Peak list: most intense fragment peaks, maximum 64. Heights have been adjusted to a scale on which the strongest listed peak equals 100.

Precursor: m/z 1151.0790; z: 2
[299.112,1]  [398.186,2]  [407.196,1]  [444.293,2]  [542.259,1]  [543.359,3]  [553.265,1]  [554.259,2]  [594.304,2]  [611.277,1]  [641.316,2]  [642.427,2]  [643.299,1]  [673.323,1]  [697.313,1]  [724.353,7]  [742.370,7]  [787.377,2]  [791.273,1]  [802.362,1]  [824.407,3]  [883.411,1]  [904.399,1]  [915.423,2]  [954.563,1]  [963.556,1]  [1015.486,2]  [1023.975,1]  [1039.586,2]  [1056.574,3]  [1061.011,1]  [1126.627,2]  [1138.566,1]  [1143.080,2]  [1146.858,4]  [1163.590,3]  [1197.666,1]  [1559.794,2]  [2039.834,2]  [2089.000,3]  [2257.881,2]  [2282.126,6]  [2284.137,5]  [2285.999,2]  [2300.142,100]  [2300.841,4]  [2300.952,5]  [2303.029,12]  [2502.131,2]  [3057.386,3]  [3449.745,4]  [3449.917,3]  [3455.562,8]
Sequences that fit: {"IVGGNEATPGEIPWQVVFMEK": "probable"}
Modified residues: none
Formula: C105H161N25O31S
Calculated monoisotopic mass: 2300.1511 Da
Precursor mass error: -3.3 ppm
Intensity explained: 12%
Bond coverage: 6 of 20
Fragment matches: b8 at 742.370; b8-H2O at 724.353; y9 at 1163.590; y19 at 2089.000; b7 at 641.316; y13 at 1559.794; y4 at 554.259; b12 at 1138.566; b6-NH3 at 553.265; y3 at 407.196

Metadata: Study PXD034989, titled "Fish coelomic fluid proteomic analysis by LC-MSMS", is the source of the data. Digestion enzyme: trypsin. Instrument used: timsTOF Pro.